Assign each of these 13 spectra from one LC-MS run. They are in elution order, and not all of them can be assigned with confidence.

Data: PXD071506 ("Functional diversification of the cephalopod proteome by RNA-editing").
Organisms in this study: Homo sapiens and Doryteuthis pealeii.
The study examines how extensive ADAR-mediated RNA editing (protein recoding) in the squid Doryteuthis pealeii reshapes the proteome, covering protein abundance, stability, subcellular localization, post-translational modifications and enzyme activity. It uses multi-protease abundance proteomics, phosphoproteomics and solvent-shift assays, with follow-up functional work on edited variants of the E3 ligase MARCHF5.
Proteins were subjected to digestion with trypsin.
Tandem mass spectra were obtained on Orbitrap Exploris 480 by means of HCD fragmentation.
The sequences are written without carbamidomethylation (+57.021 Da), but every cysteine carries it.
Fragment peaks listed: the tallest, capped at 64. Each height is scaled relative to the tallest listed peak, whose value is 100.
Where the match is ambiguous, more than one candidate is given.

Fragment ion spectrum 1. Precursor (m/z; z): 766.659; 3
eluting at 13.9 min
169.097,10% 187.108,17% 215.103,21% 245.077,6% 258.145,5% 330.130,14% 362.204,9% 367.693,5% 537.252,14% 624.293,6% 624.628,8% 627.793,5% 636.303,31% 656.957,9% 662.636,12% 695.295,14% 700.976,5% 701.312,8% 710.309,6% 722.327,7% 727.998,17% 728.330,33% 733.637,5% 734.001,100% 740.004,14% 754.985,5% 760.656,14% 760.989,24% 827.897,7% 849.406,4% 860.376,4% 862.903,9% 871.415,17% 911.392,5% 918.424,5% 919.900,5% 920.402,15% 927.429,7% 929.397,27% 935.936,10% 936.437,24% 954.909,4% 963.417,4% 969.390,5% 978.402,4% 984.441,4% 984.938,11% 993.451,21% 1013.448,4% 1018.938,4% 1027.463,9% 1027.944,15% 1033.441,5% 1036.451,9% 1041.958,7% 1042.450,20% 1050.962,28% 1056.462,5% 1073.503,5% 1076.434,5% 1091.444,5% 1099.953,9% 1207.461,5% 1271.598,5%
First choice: VDDESSARS[Phospho]PTHSDRSESQK
Est. probability: 0.90
Other candidates: VDDESS[Phospho]ARSPTHSDRSESQK - 0.05
The doubt is over which residue is modified.
Share of listed intensity explained: 68%
Precursor neutral mass: 2296.955 Da
Fragment ions, taking the likeliest candidate: {"precursor-H3PO4 3+": 734.001, "y11 2+": 636.303, "y19-H3PO4 2+": 1050.962, "b9-H3PO4": 929.397, "precursor-NH3 3+": 760.989, "y8": 936.437, "y18-H3PO4 2+": 993.451, "b2": 215.103, "y16-H3PO4 2+": 871.415, "a2": 187.108, "y16 2+": 920.402, "b3": 330.130, "y18 3+": 695.295, "precursor-H2O 3+": 760.656, "y9 2+": 537.252, "y17-H3PO4 2+": 935.936, "y17 3+": 656.957, "y3": 362.204, "y19 2+": 1099.953, "y15-H3PO4 2+": 827.897, "DE internal": 245.077, "y19 3+": 733.637, "y18-H2O 2+": 1033.441, "y6 2+": 367.693, "y16-H2O 2+": 911.392, "b17-H3PO4 2+": 919.900, "y11": 1271.598, "y2-NH3": 258.145, "y19-NH3 2+": 1091.444, "b11-H2O": 1207.461, "y8-H2O": 918.424, "y9": 1073.503, "b19 2+": 1076.434, "y9-NH3": 1056.462, "y11-NH3 2+": 627.793, "y7": 849.406, "b18-H3PO4 2+": 963.417, "b8": 860.376}

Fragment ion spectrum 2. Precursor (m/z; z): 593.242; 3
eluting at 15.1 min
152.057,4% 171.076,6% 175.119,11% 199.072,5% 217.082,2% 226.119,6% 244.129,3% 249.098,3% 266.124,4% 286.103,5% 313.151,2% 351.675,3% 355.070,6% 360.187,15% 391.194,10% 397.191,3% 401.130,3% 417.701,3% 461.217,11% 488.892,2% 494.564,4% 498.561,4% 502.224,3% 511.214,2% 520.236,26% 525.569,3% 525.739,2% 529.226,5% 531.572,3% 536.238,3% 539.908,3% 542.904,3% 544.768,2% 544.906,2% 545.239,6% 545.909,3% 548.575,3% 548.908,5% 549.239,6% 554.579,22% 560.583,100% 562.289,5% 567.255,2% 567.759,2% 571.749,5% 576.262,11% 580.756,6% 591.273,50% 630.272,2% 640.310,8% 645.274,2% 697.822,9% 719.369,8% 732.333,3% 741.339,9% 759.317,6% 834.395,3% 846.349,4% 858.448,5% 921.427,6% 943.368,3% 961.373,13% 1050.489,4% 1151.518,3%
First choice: S[Phospho]ESDKTESDKAESER
Est. probability: 0.55
Other candidates: SES[Phospho]DKTESDKAESER - 0.45
The doubt is over which residue is modified.
Precursor neutral mass: 1776.704 Da
Fragment ions, taking the likeliest candidate: {"precursor-H3PO4 3+": 560.583, "y5": 591.273, "y4": 520.236, "y6 2+": 360.187, "b9-H3PO4": 961.373, "y8 2+": 461.217, "y1": 175.119, "y10 2+": 576.262, "y3": 391.194, "y12 2+": 697.822, "y13 2+": 741.339, "y11 2+": 640.310, "y6": 719.369, "b11-H3PO4 2+": 580.756, "b7-H3PO4": 759.317, "b10-H3PO4 2+": 545.239, "y8": 921.427, "b2-H3PO4": 199.072, "b5-H3PO4": 529.226, "b3-H3PO4": 286.103, "y13 3+": 494.564, "b8-H3PO4": 846.349, "b4-H3PO4": 401.130, "y7 2+": 417.701, "y6-NH3 2+": 351.675, "DK internal": 244.129, "y13-H2O 2+": 732.333, "y7": 834.395, "y10": 1151.518, "y4-H2O": 502.224, "ES internal": 217.082, "b6-H3PO4": 630.272, "y10-H2O 2+ M+1": 567.759, "y10-H2O 2+": 567.255, "b12-H3PO4 2+": 645.274, "y9 2+": 525.739}

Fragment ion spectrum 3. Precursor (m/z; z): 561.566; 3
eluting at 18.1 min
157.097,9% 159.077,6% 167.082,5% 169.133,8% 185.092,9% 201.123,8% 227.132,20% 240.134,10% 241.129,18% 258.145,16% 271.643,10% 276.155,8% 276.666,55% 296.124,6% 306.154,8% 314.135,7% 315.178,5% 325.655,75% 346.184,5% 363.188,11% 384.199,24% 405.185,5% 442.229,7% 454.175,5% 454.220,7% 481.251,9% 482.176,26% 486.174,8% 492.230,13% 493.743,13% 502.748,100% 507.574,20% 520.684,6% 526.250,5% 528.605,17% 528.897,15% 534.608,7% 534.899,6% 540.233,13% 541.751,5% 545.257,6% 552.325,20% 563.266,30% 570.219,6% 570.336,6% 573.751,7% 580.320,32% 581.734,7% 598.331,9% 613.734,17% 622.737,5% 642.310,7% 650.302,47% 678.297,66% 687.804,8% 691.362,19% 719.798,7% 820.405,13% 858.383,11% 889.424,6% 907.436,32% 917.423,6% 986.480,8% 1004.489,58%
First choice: NRRDS[Phospho]M[Oxidation]DSVSYEK
Est. probability: 0.75
Other candidates: NRRDSM[Oxidation]DS[Phospho]VSYEK - 0.10
The doubt is over which residue is modified.
Precursor neutral mass: 1681.676 Da
Fragment ions, taking the likeliest candidate: {"b10-H2O 2+": 613.734, "y2-H2O": 258.145, "precursor-CH4SO 3+": 540.233, "b4 2+": 271.643, "y2": 276.155, "b5-H3PO4 2+": 306.154, "b7 2+": 486.174, "b12-H3PO4 2+": 719.798, "b10-H3PO4 2+": 573.751, "b8-H2O 2+": 520.684, "b9-H2O 2+": 570.219, "y4": 526.250, "b10 2+": 622.737, "y7-H2O 2+": 405.185}

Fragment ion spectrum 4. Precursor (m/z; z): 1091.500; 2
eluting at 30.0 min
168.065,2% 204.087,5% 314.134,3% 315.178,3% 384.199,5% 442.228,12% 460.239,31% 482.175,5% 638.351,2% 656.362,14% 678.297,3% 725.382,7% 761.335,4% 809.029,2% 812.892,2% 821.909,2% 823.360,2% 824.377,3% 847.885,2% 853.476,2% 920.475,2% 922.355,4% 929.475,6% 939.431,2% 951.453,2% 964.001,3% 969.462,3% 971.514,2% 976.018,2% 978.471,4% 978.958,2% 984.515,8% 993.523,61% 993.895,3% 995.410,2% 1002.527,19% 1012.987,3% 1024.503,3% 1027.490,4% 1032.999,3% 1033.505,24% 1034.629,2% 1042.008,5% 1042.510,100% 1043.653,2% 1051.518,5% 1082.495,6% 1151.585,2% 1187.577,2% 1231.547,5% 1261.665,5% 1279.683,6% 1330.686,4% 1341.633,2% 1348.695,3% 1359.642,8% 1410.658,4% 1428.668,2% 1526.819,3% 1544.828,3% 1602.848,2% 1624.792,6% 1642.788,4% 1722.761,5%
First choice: SARS[Phospho]PVTSEHVKS[Phospho]PVPSEK
Est. probability: 0.98
Share of listed intensity explained: 59%
Precursor neutral mass: 2180.985 Da
Fragment ions: {"precursor-H3PO4 2+": 1042.510, "y4": 460.239, "y9-NH3": 1033.505, "y6": 656.362, "y4-H2O": 442.228, "b12": 1359.642, "y7-H3PO4": 725.382, "precursor-H2O 2+": 1082.495, "b15-H3PO4": 1624.792, "b4": 482.175, "b12-H3PO4": 1261.665, "b4-H3PO4": 384.199, "b15": 1722.761, "b11": 1231.547, "b7-H2O": 761.335, "b18-H3PO4 2+": 969.462, "b3": 315.178, "b6": 678.297, "PSE internal": 314.134, "y15-H3PO4": 1602.848, "y6-H2O": 638.351, "y8": 951.453, "y8-H3PO4": 853.476, "y7": 823.360, "b9": 995.410, "b15-H3PO4 2+": 812.892, "y10": 1187.577, "b13-H3PO4": 1428.668, "b12-H2O": 1341.633}

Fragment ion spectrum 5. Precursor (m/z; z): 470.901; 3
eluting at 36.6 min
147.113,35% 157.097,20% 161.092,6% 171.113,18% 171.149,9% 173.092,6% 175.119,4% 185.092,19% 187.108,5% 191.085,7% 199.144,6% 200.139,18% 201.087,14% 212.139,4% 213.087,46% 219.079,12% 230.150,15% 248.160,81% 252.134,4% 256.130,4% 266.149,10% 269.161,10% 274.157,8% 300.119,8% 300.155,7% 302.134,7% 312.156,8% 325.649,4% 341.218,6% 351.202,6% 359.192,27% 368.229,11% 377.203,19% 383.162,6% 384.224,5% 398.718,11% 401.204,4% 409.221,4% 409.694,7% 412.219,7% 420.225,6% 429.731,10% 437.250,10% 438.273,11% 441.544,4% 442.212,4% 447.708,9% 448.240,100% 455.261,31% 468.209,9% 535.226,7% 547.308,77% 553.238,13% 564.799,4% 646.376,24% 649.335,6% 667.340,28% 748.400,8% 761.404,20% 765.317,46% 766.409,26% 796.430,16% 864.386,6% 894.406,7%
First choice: AKS[Phospho]VSPDVVAETK
Est. probability: 0.85
Other candidates: AKSVS[Phospho]PDVVAETK - 0.10
The doubt is over which residue is modified.
Share of listed intensity explained: 81%
Precursor neutral mass: 1409.681 Da
Fragment ions, taking the likeliest candidate: {"y4": 448.240, "y2": 248.160, "y5": 547.308, "PD internal": 213.087, "b7": 765.317, "y1": 147.113, "b5-H3PO4": 455.261, "b7-H3PO4": 667.340, "y3-H2O": 359.192, "b8-H3PO4": 766.409, "y6": 646.376, "y7": 761.404, "SP-CO internal": 157.097, "y3": 377.203, "SP internal": 185.092, "VA internal": 171.113, "b2": 200.139, "y2-H2O": 230.150, "AE internal": 201.087, "b5": 553.238, "b4-H3PO4": 368.229, "b3-H3PO4": 269.161, "y8 2+": 429.731, "VV-CO internal": 171.149, "SPD internal": 300.119, "PDV internal": 312.156, "y5 2+": 274.157, "VAE internal": 300.155, "b5-H2O": 535.226, "AET internal": 302.134, "b8": 864.386, "VV internal": 199.144, "b7 2+": 383.162, "AE-CO internal": 173.092, "VS internal": 187.108, "VAET internal": 401.204, "b6 2+": 325.649}

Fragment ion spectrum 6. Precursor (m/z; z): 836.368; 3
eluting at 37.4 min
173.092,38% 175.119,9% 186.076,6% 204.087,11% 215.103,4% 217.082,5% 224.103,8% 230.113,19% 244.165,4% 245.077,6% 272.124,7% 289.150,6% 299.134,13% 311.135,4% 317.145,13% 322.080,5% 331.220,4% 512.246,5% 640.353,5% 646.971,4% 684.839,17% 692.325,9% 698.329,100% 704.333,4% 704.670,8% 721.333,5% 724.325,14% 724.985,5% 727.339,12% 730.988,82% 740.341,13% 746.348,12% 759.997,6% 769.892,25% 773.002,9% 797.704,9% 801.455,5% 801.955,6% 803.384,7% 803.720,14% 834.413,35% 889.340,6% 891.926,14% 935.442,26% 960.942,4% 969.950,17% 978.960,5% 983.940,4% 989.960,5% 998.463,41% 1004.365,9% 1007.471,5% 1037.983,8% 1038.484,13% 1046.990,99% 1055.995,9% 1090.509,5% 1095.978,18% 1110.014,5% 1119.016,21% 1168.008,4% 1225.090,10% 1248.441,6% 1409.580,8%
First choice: TAGSPGS[Phospho]SDEGITTTTTTSSQERR
Est. probability: 0.95
Share of listed intensity explained: 49%
Precursor neutral mass: 2506.082 Da
Fragment ions: {"y20-H3PO4 2+": 1046.990, "y19-H3PO4 2+": 998.463, "b2": 173.092, "y15 2+": 834.413, "y17 2+": 935.442, "y14 2+": 769.892, "y22-H3PO4 2+": 1119.016, "b3": 230.113, "y20 2+": 1095.978, "y12 2+": 684.839, "y18-H3PO4 2+": 969.950, "y16 2+": 891.926, "b4": 317.145, "b4-H2O": 299.134, "y1": 175.119, "a4": 289.150, "DE internal": 245.077, "y21 3+": 759.997, "PGS[Phospho] internal": 322.080, "y21-H3PO4 2+": 1090.509, "DE-CO internal": 217.082, "y22 2+": 1168.008, "y2": 331.220}

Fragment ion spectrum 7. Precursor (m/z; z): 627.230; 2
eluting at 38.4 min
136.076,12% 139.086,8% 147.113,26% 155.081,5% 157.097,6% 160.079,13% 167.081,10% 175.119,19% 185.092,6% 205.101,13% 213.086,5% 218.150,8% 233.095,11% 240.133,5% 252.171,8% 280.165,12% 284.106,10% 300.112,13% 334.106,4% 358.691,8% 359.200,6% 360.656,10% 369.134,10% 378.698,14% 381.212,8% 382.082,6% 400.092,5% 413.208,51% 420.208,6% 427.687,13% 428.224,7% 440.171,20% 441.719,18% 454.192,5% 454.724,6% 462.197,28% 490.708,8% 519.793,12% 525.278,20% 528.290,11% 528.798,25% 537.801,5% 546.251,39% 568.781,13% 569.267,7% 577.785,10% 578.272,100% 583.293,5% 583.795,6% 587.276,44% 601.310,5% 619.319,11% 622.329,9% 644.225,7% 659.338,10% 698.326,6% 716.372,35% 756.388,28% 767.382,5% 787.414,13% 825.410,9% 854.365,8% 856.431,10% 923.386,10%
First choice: MTS[Phospho]PIGS[Phospho]GSEK
Est. probability: 0.90
Other candidates: MTS[Phospho]PIGSGS[Phospho]EK - 0.10
The doubt is over which residue is modified.
Share of listed intensity explained: 25%
Precursor neutral mass: 1252.445 Da
Fragment ions, taking the likeliest candidate: {"y6-H3PO4": 546.251, "y8-H3PO4": 756.388, "y9-H3PO4 2+": 462.197, "y1": 147.113, "y8-H3PO4 2+": 378.698, "y8 2+": 427.687, "a2": 205.101, "b2": 233.095, "y9-H3PO4": 923.386, "y7-H3PO4": 659.338, "y8": 854.365, "y6": 644.225, "b3-H2O": 382.082, "y4": 420.208, "b3": 400.092}

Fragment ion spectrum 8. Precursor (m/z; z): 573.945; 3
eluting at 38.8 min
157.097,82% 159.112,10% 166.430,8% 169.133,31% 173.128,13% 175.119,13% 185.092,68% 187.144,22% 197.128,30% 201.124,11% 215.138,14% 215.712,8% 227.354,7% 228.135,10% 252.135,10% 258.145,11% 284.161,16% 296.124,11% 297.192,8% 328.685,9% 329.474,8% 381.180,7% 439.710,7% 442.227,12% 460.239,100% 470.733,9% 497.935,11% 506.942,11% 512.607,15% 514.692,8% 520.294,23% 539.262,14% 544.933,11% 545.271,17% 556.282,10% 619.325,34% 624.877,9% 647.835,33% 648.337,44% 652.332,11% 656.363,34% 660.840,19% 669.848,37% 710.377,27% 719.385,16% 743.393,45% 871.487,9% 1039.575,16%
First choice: SPVTS[Phospho]EPAKSPVPSEK
Est. probability: 0.95
Share of listed intensity explained: 64%
Precursor neutral mass: 1718.813 Da
Fragment ions: {"y4": 460.239, "a2": 157.097, "b2": 185.092, "y7": 743.393, "y13-H3PO4 2+": 669.848, "y12-H3PO4 2+": 619.325, "y6": 656.363, "PV-CO internal": 169.133, "PV internal": 197.128, "y10 2+": 520.294, "y15 3+ M+1": 545.271, "b3": 284.161, "y10": 1039.575, "y14-H3PO4 2+": 719.385, "VT-CO internal": 173.128, "y4-H2O": 442.227, "y15 3+": 544.933, "VT internal": 201.124, "y2-H2O": 258.145, "y8": 871.487, "y6 2+": 328.685, "PAK internal": 297.192}

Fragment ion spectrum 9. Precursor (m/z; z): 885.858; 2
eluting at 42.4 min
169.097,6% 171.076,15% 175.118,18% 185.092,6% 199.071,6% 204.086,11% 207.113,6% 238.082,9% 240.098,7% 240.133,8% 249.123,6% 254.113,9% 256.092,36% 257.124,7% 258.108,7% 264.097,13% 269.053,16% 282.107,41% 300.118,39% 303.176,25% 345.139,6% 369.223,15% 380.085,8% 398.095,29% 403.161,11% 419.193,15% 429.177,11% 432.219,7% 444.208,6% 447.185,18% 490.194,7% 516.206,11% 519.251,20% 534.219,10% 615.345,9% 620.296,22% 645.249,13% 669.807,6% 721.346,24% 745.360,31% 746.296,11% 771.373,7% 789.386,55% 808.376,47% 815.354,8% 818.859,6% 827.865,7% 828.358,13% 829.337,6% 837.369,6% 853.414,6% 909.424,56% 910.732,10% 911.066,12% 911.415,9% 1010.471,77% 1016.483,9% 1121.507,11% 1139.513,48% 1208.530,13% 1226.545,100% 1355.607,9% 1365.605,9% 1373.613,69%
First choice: S[Phospho]TEFSETTSTTSEQR
Est. probability: 0.55
Other candidates: ST[Phospho]EFSETTSTTSEQR - 0.40
The doubt is over which residue is modified.
Precursor neutral mass: 1769.701 Da
Fragment ions, taking the likeliest candidate: {"y11": 1226.545, "y9": 1010.471, "y12": 1373.613, "y8": 909.424, "y10": 1139.513, "y7": 808.376, "b3-H3PO4": 300.118, "b3": 398.095, "y2": 303.176, "y6": 721.346, "y5": 620.296, "y4": 519.251, "y1": 175.118, "b4-H3PO4": 447.185, "b2": 269.053, "b2-H3PO4": 171.076, "y11-H2O": 1208.530, "y10-H2O": 1121.507, "b5-H3PO4": 534.219, "y12-H2O": 1355.607, "b3-H2O": 380.085, "y3": 432.219, "EQ-H2O internal": 240.098, "EQ internal": 258.108, "SEQ internal": 345.139}

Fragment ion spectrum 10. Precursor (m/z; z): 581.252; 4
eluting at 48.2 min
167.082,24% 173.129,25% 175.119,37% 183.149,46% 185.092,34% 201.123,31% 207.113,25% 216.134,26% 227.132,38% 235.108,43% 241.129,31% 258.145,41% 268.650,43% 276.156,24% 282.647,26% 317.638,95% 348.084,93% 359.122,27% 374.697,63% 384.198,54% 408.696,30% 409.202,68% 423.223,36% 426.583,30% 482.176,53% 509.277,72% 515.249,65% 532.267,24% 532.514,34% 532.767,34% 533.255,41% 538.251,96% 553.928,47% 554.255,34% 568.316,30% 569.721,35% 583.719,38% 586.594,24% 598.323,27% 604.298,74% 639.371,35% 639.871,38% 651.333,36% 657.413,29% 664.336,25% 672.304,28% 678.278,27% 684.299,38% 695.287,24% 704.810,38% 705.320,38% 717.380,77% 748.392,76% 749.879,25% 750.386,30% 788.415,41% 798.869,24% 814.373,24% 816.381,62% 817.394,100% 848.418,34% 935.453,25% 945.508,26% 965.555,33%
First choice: SARS[Phospho]PM[Oxidation]TSDHIKS[Phospho]PIDFEK
Est. probability: 0.80
Other candidates: S[Phospho]ARSPM[Oxidation]TSDHIKS[Phospho]PIDFEK - 0.15
The doubt is over which residue is modified.
Precursor neutral mass: 2320.979 Da
Fragment ions, taking the likeliest candidate: {"y4": 538.251, "y6": 748.392, "y6 2+": 374.697, "b4-H3PO4": 384.198, "b4": 482.176, "y2-H2O": 258.145, "b10 2+": 583.719, "y3": 423.223, "y5": 651.333, "b5-H3PO4 2+": 241.129, "y13-H3PO4 2+ M+1": 750.386, "y10-H3PO4 2+": 598.323, "y8-H3PO4": 945.508, "y13-H3PO4 2+": 749.879, "y13 2+": 798.869, "y2": 276.156}

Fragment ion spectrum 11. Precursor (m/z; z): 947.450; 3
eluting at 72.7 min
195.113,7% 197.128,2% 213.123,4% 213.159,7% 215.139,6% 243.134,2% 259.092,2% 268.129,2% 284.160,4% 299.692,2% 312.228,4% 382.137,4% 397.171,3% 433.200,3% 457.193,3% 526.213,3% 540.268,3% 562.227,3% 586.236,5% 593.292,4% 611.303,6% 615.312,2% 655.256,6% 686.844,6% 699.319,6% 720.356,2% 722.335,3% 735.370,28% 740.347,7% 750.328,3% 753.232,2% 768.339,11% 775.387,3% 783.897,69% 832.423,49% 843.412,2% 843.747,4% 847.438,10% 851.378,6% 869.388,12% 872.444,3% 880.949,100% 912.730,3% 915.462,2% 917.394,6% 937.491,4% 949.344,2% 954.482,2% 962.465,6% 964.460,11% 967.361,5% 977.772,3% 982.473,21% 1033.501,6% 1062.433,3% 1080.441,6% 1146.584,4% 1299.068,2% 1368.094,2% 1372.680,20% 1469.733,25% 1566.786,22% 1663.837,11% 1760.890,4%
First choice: TLS[Phospho]PTEEELPPPPPELADSNQGGTKR
Est. probability: 0.95
Share of listed intensity explained: 81%
Precursor neutral mass: 2839.328 Da
Fragment ions: {"y17 2+": 880.949, "y15 2+": 783.897, "y16 2+": 832.423, "y14 2+": 735.370, "y14": 1469.733, "y15": 1566.786, "b9-H3PO4": 982.473, "y13": 1372.680, "b8-H3PO4": 869.388, "y16": 1663.837, "y8": 847.438, "PP internal": 195.113, "b7-H3PO4": 740.347, "b2": 215.139, "b9": 1080.441, "y13 2+": 686.844, "PTEEEL internal": 699.319, "y10": 1033.501, "b6-H3PO4": 611.303, "y9": 962.465, "PTEEE internal": 586.236, "b8": 967.361, "b3": 382.137, "y17": 1760.890, "y11": 1146.584, "y18 2+": 937.491, "b3-H3PO4": 284.160, "PTEE internal": 457.193, "b9-H2O": 1062.433, "y15-NH3 2+": 775.387, "b5-H2O": 562.227, "y17-NH3 2+": 872.444, "EE internal": 259.092, "EL internal": 243.134, "PPPPPE internal": 615.312, "b2-H2O": 197.128}

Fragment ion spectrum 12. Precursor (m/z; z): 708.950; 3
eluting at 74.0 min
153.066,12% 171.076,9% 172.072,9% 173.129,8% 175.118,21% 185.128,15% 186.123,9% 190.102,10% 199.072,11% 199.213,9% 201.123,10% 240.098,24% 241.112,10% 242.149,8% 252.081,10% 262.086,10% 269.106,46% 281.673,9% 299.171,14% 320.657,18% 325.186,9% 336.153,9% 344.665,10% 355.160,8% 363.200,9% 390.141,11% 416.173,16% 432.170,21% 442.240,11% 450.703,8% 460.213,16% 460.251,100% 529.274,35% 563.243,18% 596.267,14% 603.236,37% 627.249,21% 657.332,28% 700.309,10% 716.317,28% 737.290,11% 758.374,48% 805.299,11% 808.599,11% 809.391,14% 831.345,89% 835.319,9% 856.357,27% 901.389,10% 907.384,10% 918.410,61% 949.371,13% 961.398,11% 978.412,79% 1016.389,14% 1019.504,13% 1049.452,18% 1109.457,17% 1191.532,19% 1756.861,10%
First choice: MHYGNIDFMCTQS[Phospho]PSTR
Est. probability: 0.99
Share of listed intensity explained: 66%
Precursor neutral mass: 2123.828 Da
Fragment ions: {"y4": 460.251, "b7": 831.345, "b8": 978.412, "y8-H3PO4": 918.410, "y7-H3PO4": 758.374, "b2": 269.106, "b5": 603.236, "y5-H3PO4": 529.274, "b6": 716.317, "y6-H3PO4": 657.332, "y7": 856.357, "y1": 175.118, "y5": 627.249, "b3": 432.170, "y9-H3PO4": 1049.452, "b9": 1109.457, "b7 2+": 416.173, "y8": 1016.389, "b8-NH3": 961.398, "CTQ internal": 390.141, "y6-H2O": 737.290, "y4-H2O": 442.240, "CT internal": 262.086, "a2": 241.112, "GN internal": 172.072, "y3": 363.200}

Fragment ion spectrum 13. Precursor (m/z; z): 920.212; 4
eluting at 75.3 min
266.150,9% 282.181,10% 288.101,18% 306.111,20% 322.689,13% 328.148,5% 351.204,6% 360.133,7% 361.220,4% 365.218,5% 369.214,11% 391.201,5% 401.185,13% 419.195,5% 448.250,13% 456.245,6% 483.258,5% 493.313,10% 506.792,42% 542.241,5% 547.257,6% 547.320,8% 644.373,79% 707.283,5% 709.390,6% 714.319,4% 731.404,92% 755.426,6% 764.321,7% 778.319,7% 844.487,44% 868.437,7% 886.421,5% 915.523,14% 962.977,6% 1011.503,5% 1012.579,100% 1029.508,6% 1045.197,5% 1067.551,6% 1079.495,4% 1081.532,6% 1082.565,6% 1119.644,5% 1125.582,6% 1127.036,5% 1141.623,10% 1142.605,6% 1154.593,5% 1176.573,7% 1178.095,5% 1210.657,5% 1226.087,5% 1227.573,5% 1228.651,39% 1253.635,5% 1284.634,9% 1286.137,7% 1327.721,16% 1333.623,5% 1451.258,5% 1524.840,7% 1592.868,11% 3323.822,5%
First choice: AM[Oxidation]SLQCAPTEKPLSDTIKS[Phospho]PVVSEPAISPVSSVR
Est. probability: 0.70
Other candidates: AM[Oxidation]SLQCAPTEKPLS[Phospho]DTIKSPVVSEPAISPVSSVR - 0.15; AM[Oxidation]SLQCAPTEKPLSDT[Phospho]IKSPVVSEPAISPVSSVR - 0.05; AM[Oxidation]SLQCAPT[Phospho]EKPLSDTIKSPVVSEPAISPVSSVR - 0.05
The doubt is over which residue is modified.
Precursor neutral mass: 3676.819 Da
Fragment ions, taking the likeliest candidate: {"y10": 1012.579, "y7": 731.404, "y6": 644.373, "y8": 844.487, "y10 2+": 506.792, "y12": 1228.651, "b3": 306.111, "b3-H2O": 288.101, "y13": 1327.721, "y9": 915.523, "y6 2+": 322.689, "y4": 448.250, "b4-H2O": 401.185, "y16-H3PO4": 1592.868, "PAIS internal": 369.214, "y11": 1141.623, "PAI internal": 282.181, "b24-H3PO4 2+": 1284.634, "y5": 547.320, "b7": 778.319, "QCA internal": 360.133, "PTEK internal": 456.245, "b5": 547.257, "a4": 391.201, "b4": 419.195, "b6": 707.283, "PTE internal": 328.148, "b24 2+": 1333.623, "b5-CH4SO": 483.258, "y3": 361.220, "b7-CH4SO": 714.319}